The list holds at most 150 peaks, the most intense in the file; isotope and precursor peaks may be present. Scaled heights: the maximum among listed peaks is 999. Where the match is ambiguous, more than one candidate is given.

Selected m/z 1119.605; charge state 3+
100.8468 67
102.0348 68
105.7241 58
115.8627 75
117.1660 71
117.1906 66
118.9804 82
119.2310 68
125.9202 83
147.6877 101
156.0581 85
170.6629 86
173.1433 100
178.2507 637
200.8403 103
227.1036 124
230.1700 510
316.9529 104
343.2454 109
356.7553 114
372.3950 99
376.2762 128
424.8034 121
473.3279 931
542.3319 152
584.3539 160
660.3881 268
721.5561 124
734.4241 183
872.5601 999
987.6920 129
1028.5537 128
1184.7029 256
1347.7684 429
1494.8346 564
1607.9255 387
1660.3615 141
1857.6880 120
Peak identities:
376.2762: y1 +K(+229.16)
473.3279: y2 +P
1028.5537: y7
872.5601: b4
542.3319: b6²⁺ +PN
1184.7029: b7 +T
1347.7684: b8 +Y
1494.8346: b9 +F
1607.9255: b10 +I
227.1036: int PE
230.1700: whole tag
Suggested sequence: (+229.16)-LGK(+229.16)DPNTYFIVGTAMVYPEEAEPK(+229.16)
Reliability: highly likely
Formula: C146[13C]12H245N30[15N]3O44S | Explained intensity: 57% | Bonds covered: 9 of 23 | From protein: DNA damage-binding protein 1 (DDB1, Q16531) | Position in protein: 821-844

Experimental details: This sample is of Homo sapiens origin. The sample: material: secretome (cell culture supernatant). Digestion of the proteins employed trypsin. Instrument: Q Exactive.